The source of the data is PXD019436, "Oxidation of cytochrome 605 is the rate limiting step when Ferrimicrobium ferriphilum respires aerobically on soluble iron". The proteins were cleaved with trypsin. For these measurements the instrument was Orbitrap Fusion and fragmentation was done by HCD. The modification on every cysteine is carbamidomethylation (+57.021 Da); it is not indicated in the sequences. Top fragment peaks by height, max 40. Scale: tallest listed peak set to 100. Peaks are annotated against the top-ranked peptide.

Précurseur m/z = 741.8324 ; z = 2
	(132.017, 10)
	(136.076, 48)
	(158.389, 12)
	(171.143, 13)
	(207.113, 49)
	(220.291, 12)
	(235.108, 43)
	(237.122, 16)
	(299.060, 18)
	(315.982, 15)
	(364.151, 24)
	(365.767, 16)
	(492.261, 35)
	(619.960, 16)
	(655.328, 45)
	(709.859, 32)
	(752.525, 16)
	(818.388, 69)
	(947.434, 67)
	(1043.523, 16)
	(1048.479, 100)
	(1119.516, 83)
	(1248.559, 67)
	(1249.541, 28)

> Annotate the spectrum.
* 136.076 = Y immonium
* 207.113 = a(2)+
* 235.108 = b(2)+
* 364.151 = b(3)+
* 492.261 = y(4)+
* 655.328 = y(5)+
* 818.388 = y(6)+
* 947.434 = y(7)+
* 1048.479 = y(8)+
* 1119.516 = y(9)+
* 1248.559 = y(10)+

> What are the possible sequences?
YAEATEYYSMVR
How sure: confident

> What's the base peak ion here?
m/z: 1048.479 | Ion: y(8)+ | Description: the last 8 residues (TEYYSMVR), charge 1+